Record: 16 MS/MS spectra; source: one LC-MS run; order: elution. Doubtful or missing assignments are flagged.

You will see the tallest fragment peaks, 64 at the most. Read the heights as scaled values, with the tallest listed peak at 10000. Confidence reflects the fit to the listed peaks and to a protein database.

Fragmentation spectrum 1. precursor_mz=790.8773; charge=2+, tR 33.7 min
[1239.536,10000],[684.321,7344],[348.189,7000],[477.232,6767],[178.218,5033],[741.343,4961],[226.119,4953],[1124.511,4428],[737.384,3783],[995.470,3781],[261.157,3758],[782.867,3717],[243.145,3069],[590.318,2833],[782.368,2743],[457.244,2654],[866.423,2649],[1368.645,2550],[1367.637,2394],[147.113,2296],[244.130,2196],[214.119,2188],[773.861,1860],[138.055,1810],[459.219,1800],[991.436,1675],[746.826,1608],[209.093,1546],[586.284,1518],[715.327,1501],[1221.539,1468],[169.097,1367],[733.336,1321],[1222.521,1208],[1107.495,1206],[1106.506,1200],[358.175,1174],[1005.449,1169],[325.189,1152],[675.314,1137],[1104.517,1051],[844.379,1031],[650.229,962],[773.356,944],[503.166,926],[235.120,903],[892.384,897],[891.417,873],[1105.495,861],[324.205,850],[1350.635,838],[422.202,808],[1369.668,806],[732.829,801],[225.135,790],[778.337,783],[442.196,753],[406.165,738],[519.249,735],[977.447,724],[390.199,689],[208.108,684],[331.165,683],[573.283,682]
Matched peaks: none made
Likeliest peptide: unassigned

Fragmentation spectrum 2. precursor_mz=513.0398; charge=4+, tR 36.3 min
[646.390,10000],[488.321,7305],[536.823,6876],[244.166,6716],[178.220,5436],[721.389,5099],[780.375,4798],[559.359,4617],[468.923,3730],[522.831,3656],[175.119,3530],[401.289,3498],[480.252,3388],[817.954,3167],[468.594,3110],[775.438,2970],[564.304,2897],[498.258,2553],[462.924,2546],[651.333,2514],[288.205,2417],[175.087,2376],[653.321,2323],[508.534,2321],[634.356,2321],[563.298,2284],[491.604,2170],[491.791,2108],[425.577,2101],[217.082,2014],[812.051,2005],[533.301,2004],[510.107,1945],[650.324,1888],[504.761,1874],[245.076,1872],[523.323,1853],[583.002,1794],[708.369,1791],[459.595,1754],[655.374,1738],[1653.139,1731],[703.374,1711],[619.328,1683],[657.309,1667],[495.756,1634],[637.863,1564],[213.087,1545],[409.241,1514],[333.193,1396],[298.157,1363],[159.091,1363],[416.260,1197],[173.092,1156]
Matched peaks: 175.12 (y1+ +R) | 288.21 (y2+ +L) | 401.29 (y3+ +L) | 488.32 (y4+ +S) | 559.36 (y5+ +A) | 646.39 (y6+ +S) | 775.44 (y7+ +E) | 583.00 (y14+++) | 536.82 (b9++) | 637.86 (b10++ +W[Oxidation]) | 425.58 (b10+++) | 468.59 (b11+++ +E) | 480.25 (y8-H2O++) | 508.53 (prec-H2O++++) | 159.09 (imm W)
Likeliest peptide: SSKIIHRIHW[Oxidation]ESASLLR
Confidence: 0.75
Lower-ranked matches: another sequence or form - 0.25

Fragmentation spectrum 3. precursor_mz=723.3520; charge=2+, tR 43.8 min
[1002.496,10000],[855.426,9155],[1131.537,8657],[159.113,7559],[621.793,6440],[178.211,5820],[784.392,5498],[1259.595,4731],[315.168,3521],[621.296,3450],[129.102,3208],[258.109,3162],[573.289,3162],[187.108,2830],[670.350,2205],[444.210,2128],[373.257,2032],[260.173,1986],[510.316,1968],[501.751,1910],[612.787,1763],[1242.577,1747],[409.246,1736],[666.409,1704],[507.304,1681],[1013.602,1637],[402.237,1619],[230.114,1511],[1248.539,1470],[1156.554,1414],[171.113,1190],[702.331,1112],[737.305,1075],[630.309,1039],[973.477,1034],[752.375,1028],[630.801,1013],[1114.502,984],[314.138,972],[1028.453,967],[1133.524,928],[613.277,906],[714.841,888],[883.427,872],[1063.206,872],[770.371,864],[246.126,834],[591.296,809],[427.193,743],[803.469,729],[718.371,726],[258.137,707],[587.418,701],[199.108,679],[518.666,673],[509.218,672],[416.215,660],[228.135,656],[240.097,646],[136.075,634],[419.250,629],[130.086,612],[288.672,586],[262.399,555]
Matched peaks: 260.17 (y2+ +AR[Methyl]) | 373.26 (y3+ +L) | 510.32 (y4+ +H) | 670.35 (y5+ +C[Carbamidomethyl]) | 784.39 (y6+ +N) | 855.43 (y7+ +A) | 1002.50 (y8+ +F) | 501.75 (y8++) | 1131.54 (y9+ +E) | 1259.60 (y10+ +Q) | 630.31 (y10++) | 187.11 (b2+ +SV) | 315.17 (b3+ +Q) | 444.21 (b4+ +E) | 1114.50 (y9-NH3+) | 1242.58 (y10-NH3+) | 621.30 (y10-H2O++) | 621.79 (y10-NH3++) | 159.11 (a2+) | 416.22 (a4+) | 714.84 (prec-NH3++) | 228.14 (VQ internal) | 230.11 (QE-CO internal) | 240.10 (QE-H2O internal) | 258.11 (QE internal)
Likeliest peptide: SVQEFANC[Carbamidomethyl]HLAR[Methyl]
Confidence: 0.90
Share of listed intensity explained: 64%

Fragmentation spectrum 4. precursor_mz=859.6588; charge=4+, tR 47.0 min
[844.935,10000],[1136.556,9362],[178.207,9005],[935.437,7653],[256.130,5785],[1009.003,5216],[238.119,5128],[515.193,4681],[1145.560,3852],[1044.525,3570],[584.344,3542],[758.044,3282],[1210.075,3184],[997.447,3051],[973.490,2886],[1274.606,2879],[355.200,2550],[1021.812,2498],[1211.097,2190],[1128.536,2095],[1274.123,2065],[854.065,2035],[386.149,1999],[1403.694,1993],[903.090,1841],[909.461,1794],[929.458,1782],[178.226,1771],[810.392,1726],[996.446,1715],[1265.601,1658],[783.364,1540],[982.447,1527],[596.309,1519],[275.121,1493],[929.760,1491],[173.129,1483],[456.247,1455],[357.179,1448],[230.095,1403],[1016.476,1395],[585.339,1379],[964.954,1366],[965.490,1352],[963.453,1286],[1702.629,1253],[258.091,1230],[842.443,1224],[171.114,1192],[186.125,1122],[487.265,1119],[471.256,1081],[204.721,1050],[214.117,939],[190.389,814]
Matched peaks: 487.27 (y4+) | 357.18 (y6++ +PE) | 844.94 (y14++) | 909.46 (y15++ +E) | 973.49 (y16++ +Q) | 1009.00 (y17++ +A) | 1044.53 (y18++ +A) | 1145.56 (y19++ +W[Oxidation]) | 1210.08 (y20++ +E) | 1274.12 (y21++ +Q) | 903.09 (y22+++ +C[Carbamidomethyl]) | 935.44 (y23+++ +P) | 1021.81 (y26+++ +TGT) | 1136.56 (y19-H2O++) | 1265.60 (y21-NH3++) | 256.13 (b3-H2O+) | 355.20 (b4-H2O+) | 456.25 (b5-H2O+) | 982.45 (b18-H2O++) | 230.10 (PC[Carbamidomethyl]-CO internal) | 258.09 (PC[Carbamidomethyl] internal) | 386.15 (PC[Carbamidomethyl]Q internal) | 515.19 (PC[Carbamidomethyl]QE internal)
Likeliest peptide: ATTVTGTPC[Carbamidomethyl]QEW[Oxidation]AAQEPHSHRIFTPETNPR
Confidence: 0.40
Lower-ranked matches: another sequence or form - 0.60

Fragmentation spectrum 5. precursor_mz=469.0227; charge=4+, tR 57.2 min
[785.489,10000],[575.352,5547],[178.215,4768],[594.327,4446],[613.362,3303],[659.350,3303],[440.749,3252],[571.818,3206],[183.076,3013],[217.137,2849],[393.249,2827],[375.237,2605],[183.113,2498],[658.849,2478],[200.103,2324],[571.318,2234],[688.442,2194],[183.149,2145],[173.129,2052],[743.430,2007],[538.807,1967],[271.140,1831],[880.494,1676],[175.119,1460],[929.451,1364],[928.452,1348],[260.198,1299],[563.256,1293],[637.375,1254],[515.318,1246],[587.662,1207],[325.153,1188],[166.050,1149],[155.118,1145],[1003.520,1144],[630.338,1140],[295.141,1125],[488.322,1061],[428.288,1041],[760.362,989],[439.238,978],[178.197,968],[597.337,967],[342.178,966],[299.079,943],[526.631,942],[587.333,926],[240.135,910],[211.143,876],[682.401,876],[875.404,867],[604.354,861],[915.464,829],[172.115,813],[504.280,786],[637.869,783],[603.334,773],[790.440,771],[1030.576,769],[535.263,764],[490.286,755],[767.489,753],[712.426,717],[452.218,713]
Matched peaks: 175.12 (y1+ +R) | 375.24 (y3+ +TV) | 488.32 (y4+ +I) | 575.35 (y5+ +S) | 688.44 (y6+ +L) | 785.49 (y7+ +P) | 393.25 (y7++) | 613.36 (y11++) | 526.63 (y14+++ +NTH) | 880.49 (y16++ +S[Dehydrated]I) | 587.33 (y16+++) | 440.75 (y16++++) | 183.11 (b2+ +LS[Dehydrated]) | 630.34 (b6-H2O+) | 155.12 (a2+) | 587.66 (y16+++ isotope)
Likeliest peptide: LS[Dehydrated]INTHPSQKPLSITVR
Confidence: 0.50
Lower-ranked matches: LSINT[Dehydrated]HPSQKPLSITVR - 0.30; another sequence or form - 0.20
These differ only in where the modification sits.

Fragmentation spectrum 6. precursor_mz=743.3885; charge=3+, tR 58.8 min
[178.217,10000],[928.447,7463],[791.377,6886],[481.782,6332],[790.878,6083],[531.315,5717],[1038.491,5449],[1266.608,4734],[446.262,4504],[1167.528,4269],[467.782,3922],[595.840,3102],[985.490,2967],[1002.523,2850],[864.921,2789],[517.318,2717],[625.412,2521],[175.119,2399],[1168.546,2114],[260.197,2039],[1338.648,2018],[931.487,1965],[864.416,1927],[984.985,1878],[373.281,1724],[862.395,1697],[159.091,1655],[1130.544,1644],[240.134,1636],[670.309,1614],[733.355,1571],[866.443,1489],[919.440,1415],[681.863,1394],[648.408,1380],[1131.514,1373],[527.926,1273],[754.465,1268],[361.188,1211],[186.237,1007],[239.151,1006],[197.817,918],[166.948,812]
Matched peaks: 260.20 (y2+ +LK) | 373.28 (y3+ +L) | 648.41 (y5+ +FQ) | 866.44 (y7+ +CD) | 1038.49 (y9+ +GD) | 1167.53 (y10+ +E) | 1266.61 (y11+ +V) | 625.41 (b5+) | 754.47 (b6+ +E) | 446.26 (b7++ +H) | 481.78 (b8++ +A) | 531.32 (b9++ +V) | 595.84 (b10++ +E) | 681.86 (b12++ +GD) | 733.36 (b13++ +C) | 790.88 (b14++ +D) | 864.42 (b15++ +F) | 928.45 (b16++ +Q) | 984.99 (b17++ +L) | 239.15 (b2-NH3+) | 919.44 (b16-H2O++) | 791.38 (b14++ isotope) | 864.92 (b15++ isotope) | 985.49 (b17++ isotope)
Likeliest peptide: VRQLKEHAVEGDCDFQLLK
Confidence: 0.99
Share of listed intensity explained: 65%

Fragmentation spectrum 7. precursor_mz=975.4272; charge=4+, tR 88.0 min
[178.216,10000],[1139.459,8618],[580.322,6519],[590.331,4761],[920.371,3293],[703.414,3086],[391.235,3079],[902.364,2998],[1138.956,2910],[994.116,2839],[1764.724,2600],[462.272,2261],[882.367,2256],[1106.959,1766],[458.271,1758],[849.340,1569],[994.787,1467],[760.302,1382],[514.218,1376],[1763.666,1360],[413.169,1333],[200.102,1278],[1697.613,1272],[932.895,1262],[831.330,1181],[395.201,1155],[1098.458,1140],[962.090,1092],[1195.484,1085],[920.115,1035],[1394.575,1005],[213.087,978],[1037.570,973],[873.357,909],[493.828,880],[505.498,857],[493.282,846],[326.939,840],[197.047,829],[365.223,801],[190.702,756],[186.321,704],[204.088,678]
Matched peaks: 395.20 (y3+ +GYR) | 580.32 (y5+ +GK) | 1763.67 (y15+) | 882.37 (y15++) | 932.90 (y16++ +T) | 1138.96 (y20++) | 1195.48 (y21++ +L) | 849.34 (b9+) | 920.37 (b10+ +A) | 873.36 (y15-H2O++) | 1106.96 (y20-CH4SO++) | 760.30 (b8-H2O+) | 831.33 (b9-H2O+) | 902.36 (b10-H2O+) | 391.24 (PPPV internal) | 413.17 (PDAE internal) | 462.27 (PPPVA internal) | 590.33 (PPPVAQ internal)
Likeliest peptide: C[Carbamidomethyl]SGTEGSVAAPPPVAQLPDAETPSEEDC[Carbamidomethyl]M[Oxidation]FGN[Deamidated]GKGYR
Confidence: 0.55
Lower-ranked matches: another sequence or form - 0.45

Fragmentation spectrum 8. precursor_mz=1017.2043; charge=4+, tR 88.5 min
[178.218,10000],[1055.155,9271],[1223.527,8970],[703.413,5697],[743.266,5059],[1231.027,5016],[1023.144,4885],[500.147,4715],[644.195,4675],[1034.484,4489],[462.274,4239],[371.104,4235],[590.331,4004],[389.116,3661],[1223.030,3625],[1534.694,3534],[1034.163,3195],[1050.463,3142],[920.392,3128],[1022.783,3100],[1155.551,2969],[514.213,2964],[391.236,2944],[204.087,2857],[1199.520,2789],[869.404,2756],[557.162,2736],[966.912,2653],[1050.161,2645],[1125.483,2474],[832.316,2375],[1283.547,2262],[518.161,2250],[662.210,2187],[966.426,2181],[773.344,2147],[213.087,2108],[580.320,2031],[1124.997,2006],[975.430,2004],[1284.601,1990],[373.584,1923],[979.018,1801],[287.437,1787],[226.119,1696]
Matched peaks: 580.32 (y5+) | 1125.00 (y20++) | 1231.03 (y22++ +PD) | 1055.16 (y29+++) | 389.12 (b4+) | 518.16 (b5+ +E) | 662.21 (b7+ +GS) | 832.32 (b9+ +VA) | 371.10 (b4-H2O+) | 500.15 (b5-H2O+) | 557.16 (b6-H2O+) | 644.20 (b7-H2O+) | 743.27 (b8-H2O+) | 391.24 (PPPV internal) | 462.27 (PPPVA internal) | 514.21 (PDAET internal) | 590.33 (PPPVAQ internal)
Likeliest peptide: C[Pyro-carbamidomethyl]SGTEGSVAAPPPVAQLPDAETPSEEDC[Carbamidomethyl]M[Oxidation]FGNGKGYRGK
Confidence: 0.15
Lower-ranked matches: C[Pyro-carbamidomethyl]SGTEGSVAAPPPVAQLP[Oxidation]DAETPSEEDC[Carbamidomethyl]MFGNGKGYRGK - 0.05; C[Pyro-carbamidomethyl]SGTEGSVAAP[Oxidation]PPVAQLPDAETPSEEDC[Carbamidomethyl]MFGNGKGYRGK - 0.05; C[Pyro-carbamidomethyl]SGTEGSVAAPP[Oxidation]PVAQLPDAETPSEEDC[Carbamidomethyl]MFGNGKGYRGK - 0.05; another sequence or form - 0.70
These differ only in where the modification sits.

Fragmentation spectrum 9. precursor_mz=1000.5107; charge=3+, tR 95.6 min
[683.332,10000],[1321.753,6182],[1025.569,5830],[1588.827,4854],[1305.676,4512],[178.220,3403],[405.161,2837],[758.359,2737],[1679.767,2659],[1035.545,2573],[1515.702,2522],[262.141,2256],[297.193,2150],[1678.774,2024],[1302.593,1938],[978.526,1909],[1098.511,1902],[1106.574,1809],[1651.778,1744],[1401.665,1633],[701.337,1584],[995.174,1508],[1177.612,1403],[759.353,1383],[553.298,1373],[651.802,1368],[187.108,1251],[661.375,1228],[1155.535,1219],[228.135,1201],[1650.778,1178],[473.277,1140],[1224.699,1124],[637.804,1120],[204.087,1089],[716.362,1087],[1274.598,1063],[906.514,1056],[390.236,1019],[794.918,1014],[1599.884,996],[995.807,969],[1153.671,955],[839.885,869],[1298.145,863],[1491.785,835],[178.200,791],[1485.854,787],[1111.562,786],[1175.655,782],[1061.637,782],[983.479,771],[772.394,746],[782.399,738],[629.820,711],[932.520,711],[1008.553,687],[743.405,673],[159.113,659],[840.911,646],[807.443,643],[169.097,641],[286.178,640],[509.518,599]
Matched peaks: 262.14 (y2+ +DK) | 390.24 (y3+ +K) | 553.30 (y4+ +Y) | 716.36 (y5+ +Y) | 1025.57 (y8+ +PVL) | 1153.67 (y9+ +K) | 1224.70 (y10+ +A) | 1321.75 (y11+ +P) | 661.38 (y11++) | 405.16 (b3+ +C[Carbamidomethyl]PF) | 983.48 (b8+) | 1098.51 (b9+ +N[Deamidated]) | 1155.54 (b10+ +G) | 1302.59 (b11+ +F) | 651.80 (b11++) | 1401.67 (b12+ +V) | 701.34 (b12++) | 1515.70 (b13+ +N) | 758.36 (b13++) | 1678.77 (b14+ +Y) | 839.89 (b14++) | 187.11 (y3-NH3++) | 1008.55 (y8-NH3+) | 1274.60 (a11+) | 1650.78 (a14+) | 169.10 (PA internal) | 297.19 (PAK internal) | 473.28 (PVLY internal) | 1651.78 (a14+ isotope) | 1679.77 (b14+ isotope)
Likeliest peptide: C[Carbamidomethyl]PFPLRPDN[Deamidated]GFVNYPAKPVLYYKDK
Confidence: 0.90
Share of listed intensity explained: 51%

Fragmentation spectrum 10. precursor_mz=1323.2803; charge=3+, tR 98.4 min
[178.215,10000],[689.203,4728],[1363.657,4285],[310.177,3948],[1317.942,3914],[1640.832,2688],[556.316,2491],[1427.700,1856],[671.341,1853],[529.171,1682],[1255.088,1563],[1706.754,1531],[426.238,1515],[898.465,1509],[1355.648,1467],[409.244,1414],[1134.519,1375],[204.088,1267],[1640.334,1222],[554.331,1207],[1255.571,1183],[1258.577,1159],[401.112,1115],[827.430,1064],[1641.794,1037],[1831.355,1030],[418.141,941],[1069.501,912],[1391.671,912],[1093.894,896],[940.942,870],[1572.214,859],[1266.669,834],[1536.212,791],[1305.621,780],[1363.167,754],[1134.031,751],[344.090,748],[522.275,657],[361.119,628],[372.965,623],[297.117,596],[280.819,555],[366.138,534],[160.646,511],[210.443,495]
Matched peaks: 310.18 (y2+ +YK) | 409.24 (y3+ +V) | 556.32 (y4+ +F) | 671.34 (y5+ +D) | 827.43 (y7+ +GV) | 898.47 (y8+ +A) | 1258.58 (y11+ +AC[Carbamidomethyl]E) | 1363.66 (y24++) | 1427.70 (y25++ +K) | 1640.33 (y29++) | 344.09 (b3+ +C[Pyro-carbamidomethyl]AE) | 401.11 (b4+ +G) | 529.17 (b5+ +Q) | 689.20 (b6+ +C[Carbamidomethyl]) | 940.94 (b17++) | 1069.50 (b19++ +QE) | 1134.03 (b20++ +E) | 1355.65 (b24++) | 1706.75 (b31++) | 361.12 (AC[Carbamidomethyl]E internal) | 418.14 (C[Carbamidomethyl]EAG internal) | 426.24 (PSLQ internal) | 554.33 (PSLQK internal) | 1640.83 (y29++ isotope)
Likeliest peptide: C[Pyro-carbamidomethyl]AEGQC[Carbamidomethyl]PSLQKPSGQLRQEELQTTAC[Carbamidomethyl]EAGVDFVYK
Confidence: 0.40
Lower-ranked matches: another sequence or form - 0.60

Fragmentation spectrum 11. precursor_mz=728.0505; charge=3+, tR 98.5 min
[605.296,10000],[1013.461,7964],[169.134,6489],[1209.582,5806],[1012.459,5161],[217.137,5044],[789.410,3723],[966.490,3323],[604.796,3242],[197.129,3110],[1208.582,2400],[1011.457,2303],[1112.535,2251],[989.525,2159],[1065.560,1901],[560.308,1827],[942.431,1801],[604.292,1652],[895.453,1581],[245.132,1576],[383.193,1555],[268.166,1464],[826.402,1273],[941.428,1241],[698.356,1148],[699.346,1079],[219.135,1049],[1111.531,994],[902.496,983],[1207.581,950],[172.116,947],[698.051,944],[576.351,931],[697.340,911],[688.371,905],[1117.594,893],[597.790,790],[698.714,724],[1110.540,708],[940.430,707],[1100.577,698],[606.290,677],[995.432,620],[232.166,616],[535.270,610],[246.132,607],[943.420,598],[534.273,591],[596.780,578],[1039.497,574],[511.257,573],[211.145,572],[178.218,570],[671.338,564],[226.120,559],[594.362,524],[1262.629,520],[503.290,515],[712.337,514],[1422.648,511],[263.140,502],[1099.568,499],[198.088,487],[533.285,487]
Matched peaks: none made
Likeliest peptide: none found

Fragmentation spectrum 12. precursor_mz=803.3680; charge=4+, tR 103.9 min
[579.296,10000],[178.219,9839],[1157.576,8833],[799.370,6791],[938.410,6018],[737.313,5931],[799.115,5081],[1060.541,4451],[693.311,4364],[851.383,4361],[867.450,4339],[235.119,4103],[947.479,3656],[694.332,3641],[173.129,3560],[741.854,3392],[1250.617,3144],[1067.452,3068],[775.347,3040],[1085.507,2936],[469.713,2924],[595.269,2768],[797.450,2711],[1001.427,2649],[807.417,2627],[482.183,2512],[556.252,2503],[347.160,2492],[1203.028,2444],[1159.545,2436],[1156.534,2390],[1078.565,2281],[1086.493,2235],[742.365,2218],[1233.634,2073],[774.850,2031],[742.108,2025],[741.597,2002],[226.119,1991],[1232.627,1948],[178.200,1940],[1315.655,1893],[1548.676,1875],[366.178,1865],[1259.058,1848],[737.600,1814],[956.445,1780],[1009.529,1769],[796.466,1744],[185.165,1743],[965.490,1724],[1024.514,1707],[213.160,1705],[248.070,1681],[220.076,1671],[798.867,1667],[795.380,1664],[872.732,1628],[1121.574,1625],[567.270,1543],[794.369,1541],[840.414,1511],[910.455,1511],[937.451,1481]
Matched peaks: 556.25 (y3+ +YW[Dioxidation]R) | 693.31 (y4+ +H) | 347.16 (y4++) | 794.37 (y5+ +T) | 851.38 (y6+ +G) | 938.41 (y7+ +S) | 469.71 (y7++) | 1156.53 (y9+ +AF) | 1548.68 (y13+) | 774.85 (y13++) | 1001.43 (y17++) | 1259.06 (y22++) | 872.73 (y23+++ +V) | 248.07 (b2+ +C[Carbamidomethyl]S) | 482.18 (b4+ +PH) | 595.27 (b5+ +L) | 694.33 (b6+ +V) | 807.42 (b7+ +L) | 965.49 (b9+ +SA) | 1078.57 (b10+ +L) | 1067.45 (y8-H2O+) | 947.48 (b9-H2O+) | 937.45 (b18-H2O++) | 220.08 (a2+) | 567.27 (a5+) | 798.87 (prec-H2O++++) | 799.12 (prec-NH3++++) | 775.35 (y13++ isotope) | 799.37 (prec-NH3++++ isotope)
Likeliest peptide: C[Carbamidomethyl]SPHLVLSALMSDNHGATYAFSGTHYW[Dioxidation]R
Confidence: 0.85
Lower-ranked matches: another sequence or form - 0.15
Share of listed intensity explained: 43%

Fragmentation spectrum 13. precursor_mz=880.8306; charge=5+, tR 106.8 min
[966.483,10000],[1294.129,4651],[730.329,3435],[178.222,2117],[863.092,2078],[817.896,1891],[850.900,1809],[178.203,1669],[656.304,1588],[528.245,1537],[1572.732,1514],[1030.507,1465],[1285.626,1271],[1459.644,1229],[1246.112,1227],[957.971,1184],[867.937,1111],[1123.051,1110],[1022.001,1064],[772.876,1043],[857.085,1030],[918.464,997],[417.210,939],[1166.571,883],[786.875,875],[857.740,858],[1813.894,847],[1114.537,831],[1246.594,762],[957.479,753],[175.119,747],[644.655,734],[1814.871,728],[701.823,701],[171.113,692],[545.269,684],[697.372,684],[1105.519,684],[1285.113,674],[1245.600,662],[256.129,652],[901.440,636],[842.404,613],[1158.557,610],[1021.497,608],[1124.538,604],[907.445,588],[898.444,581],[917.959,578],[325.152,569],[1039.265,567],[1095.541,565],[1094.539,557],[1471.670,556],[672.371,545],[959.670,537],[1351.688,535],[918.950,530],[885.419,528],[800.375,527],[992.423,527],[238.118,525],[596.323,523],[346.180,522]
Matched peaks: 175.12 (y1+ +R) | 672.37 (y5+) | 817.90 (y13++) | 917.96 (y15++ +TV) | 966.48 (y16++ +P) | 644.66 (y16+++) | 1030.51 (y17++ +Q) | 1094.54 (y18++ +Q) | 1123.05 (y19++ +G) | 1166.57 (y20++ +S) | 1245.60 (y22++ +GT) | 1294.13 (y23++ +P) | 863.09 (y23+++) | 346.18 (b3+ +TPF) | 697.37 (b6+ +ITH) | 701.82 (b13++) | 1459.64 (b14+ +G) | 730.33 (b14++) | 1572.73 (b15+ +I) | 786.88 (b15++) | 850.90 (b16++ +Q) | 1813.89 (b17+ +L) | 907.45 (b17++) | 957.48 (y16-H2O++) | 957.97 (y16-NH3++) | 1021.50 (y17-H2O++) | 1022.00 (y17-NH3++) | 1114.54 (y19-NH3++) | 1285.11 (y23-H2O++) | 1285.63 (y23-NH3++) | 898.44 (b17-H2O++) | 171.11 (a2+) | 238.12 (PGT-H2O internal) | 256.13 (PGT internal) | 528.25 (PGTSGQ internal) | 596.32 (PFITH internal) | 918.46 (y15++ isotope) | 1246.11 (y22++ isotope)
Likeliest peptide: TPFITHPGYDTGN[Deamidated]GIQLPGTSGQQPTVGQQMIFEEHGFRR
Confidence: 0.70
Lower-ranked matches: another sequence or form - 0.30

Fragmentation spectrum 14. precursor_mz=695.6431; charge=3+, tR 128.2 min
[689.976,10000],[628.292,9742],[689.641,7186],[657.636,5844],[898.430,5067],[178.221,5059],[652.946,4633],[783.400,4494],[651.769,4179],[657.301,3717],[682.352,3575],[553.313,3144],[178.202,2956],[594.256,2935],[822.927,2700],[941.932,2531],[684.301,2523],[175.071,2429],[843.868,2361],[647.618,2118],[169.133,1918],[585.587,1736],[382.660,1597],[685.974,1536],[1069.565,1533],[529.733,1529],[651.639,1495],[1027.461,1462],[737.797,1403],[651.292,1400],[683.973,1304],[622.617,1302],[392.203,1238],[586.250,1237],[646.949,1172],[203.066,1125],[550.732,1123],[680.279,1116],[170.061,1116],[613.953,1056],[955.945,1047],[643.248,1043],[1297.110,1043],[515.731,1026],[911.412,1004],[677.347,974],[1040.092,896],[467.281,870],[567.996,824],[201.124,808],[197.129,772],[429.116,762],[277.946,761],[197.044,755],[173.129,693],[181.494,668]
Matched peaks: 553.31 (y4+) | 682.35 (y5+ +E) | 783.40 (y6+ +T) | 392.20 (y6++) | 898.43 (y7+ +D) | 1027.46 (y8+ +E) | 737.80 (y11++ +D[Cation:Ca]FF) | 843.87 (y13++ +LV) | 941.93 (y15++ +PV) | 628.29 (y15+++) | 657.30 (y16+++ +S) | 203.07 (b2+ +DS) | 175.07 (a2+) | 689.64 (prec-H2O+++) | 689.98 (prec-NH3+++) | 657.64 (y16+++ isotope)
Likeliest peptide: DSPVLVDFFEDTESYRK with a calcium ion in place of two protons (+37.947 Da); the site is not settled
Confidence: 0.90

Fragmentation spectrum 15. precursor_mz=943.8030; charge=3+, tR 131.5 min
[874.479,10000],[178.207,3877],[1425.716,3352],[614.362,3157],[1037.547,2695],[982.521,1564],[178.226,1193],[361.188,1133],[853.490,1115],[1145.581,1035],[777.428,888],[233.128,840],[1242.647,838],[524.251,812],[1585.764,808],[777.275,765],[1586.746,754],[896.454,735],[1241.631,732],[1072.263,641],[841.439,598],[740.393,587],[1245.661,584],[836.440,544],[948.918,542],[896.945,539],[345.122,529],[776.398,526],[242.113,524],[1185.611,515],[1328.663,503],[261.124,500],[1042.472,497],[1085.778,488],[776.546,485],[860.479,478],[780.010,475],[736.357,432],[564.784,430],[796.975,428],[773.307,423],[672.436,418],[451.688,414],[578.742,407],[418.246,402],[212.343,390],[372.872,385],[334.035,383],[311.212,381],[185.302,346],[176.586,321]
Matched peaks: 418.25 (y3+ +QTR[Methyl]) | 614.36 (y5+ +PV) | 777.43 (y6+ +Y) | 874.48 (y7+ +P) | 1037.55 (y8+ +Y) | 1241.63 (y10+ +GF) | 1328.66 (y11+ +S) | 1425.72 (y12+ +P) | 740.39 (b7+) | 982.52 (b9+ +LE) | 1145.58 (b10+ +Y) | 233.13 (YP-CO internal) | 242.11 (PSG internal) | 261.12 (YP internal) | 345.12 (C[Carbamidomethyl]PS internal)
Likeliest peptide: LLQEGQALEYVC[Carbamidomethyl]PSGFYPYPVQTR[Methyl]
Confidence: 0.85
Lower-ranked matches: another sequence or form - 0.15
Share of listed intensity explained: 53%

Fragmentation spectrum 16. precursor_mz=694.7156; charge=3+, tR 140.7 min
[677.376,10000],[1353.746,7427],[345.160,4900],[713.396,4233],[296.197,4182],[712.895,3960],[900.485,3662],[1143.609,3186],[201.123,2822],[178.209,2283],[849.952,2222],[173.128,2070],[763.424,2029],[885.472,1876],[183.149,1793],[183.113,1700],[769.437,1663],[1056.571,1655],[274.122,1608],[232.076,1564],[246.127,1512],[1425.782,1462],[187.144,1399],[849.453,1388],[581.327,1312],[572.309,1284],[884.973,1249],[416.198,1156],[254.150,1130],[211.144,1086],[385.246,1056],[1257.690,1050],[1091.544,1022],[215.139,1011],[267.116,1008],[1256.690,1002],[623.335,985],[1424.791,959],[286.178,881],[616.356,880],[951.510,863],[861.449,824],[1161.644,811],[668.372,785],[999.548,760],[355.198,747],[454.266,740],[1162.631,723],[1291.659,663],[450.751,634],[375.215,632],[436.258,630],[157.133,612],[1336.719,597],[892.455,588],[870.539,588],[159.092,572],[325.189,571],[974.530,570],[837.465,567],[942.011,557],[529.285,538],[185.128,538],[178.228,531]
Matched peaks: 375.22 (y2+ +WR[Methyl]) | 616.36 (y4+ +QL) | 763.42 (y5+ +F) | 900.49 (y6+ +H) | 450.75 (y6++) | 999.55 (y7+ +V) | 1056.57 (y8+ +G) | 1143.61 (y9+ +S) | 572.31 (y9++) | 1256.69 (y10+ +L) | 1353.75 (y11+ +P) | 677.38 (y11++) | 1424.79 (y12+ +A) | 712.90 (y12++) | 769.44 (y13++ +L) | 849.45 (y14++ +C[Carbamidomethyl]) | 884.97 (y15++ +A) | 201.12 (b2+ +VT) | 385.25 (b4+ +LA) | 1336.72 (y11-NH3+) | 668.37 (y11-H2O++) | 183.11 (b2-H2O+) | 296.20 (b3-H2O+) | 173.13 (a2+) | 157.13 (LA-CO internal) | 183.15 (PL-CO internal) | 185.13 (LA internal) | 187.14 (TL-CO internal) | 211.14 (PL internal) | 215.14 (TL internal) | 232.08 (AC[Carbamidomethyl] internal) | 246.13 (C[Carbamidomethyl]L-CO internal) | 274.12 (C[Carbamidomethyl]L internal) | 286.18 (TLA internal) | 345.16 (LAC[Carbamidomethyl] internal) | 355.20 (PLSG internal) | 416.20 (AC[Carbamidomethyl]LA internal) | 454.27 (PLSGV internal) | 159.09 (imm W) | 713.40 (y12++ isotope) | 849.95 (y14++ isotope) | 885.47 (y15++ isotope) | 1257.69 (y10+ isotope)
Likeliest peptide: VTLAC[Carbamidomethyl]LAPLSGVHFQLWR[Methyl]
Confidence: 0.90
Share of listed intensity explained: 82%

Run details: Origin (species): Macaca mulatta. Recorded for this sample: material: depleted plasma; health: cortical injury of primary motor cortex; time: 14 days after injury (before second infusion). Peptides were produced with trypsin as the protease. The peptide ions were fragmented by HCD; the mass spectrometer was Orbitrap Fusion Lumos.